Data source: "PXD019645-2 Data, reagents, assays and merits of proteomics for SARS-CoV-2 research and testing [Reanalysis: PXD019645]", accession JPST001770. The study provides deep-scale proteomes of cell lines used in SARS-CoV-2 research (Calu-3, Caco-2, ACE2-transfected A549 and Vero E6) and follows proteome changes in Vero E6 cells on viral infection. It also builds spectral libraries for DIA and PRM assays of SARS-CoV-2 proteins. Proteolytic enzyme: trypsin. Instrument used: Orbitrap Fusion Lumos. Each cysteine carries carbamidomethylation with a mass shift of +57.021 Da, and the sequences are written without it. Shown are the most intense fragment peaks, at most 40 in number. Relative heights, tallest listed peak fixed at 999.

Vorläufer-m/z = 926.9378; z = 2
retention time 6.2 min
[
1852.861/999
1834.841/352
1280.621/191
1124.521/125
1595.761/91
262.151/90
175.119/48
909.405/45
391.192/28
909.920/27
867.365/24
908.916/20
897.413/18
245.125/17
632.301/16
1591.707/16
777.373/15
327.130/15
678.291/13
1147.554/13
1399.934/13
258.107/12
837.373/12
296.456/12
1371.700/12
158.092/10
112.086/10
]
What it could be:
  QESLDRPSYVASEESR (90%)
Mods: none
Formula: C76H121N23O31
Monoisotopic mass: 1851.8599 Da
Explained intensity: 75%
Bond coverage: 7 of 15
Observed mass: 1851.861 Da
Order not shown by the fragments: Q1-E2, S3-D5, P7-Y9, V10-E13
Ions assigned:
175.119 y1
262.151 y2
391.192 y3
777.373 y7
1124.521 y10
1280.621 y11
1595.761 y14
258.107 b2
1591.707 b14
158.092 y1-NH3
245.125 y2-NH3
632.301 y11-NH3++
327.130 b3-H2O
1852.861 p
112.086 immonium R-NH3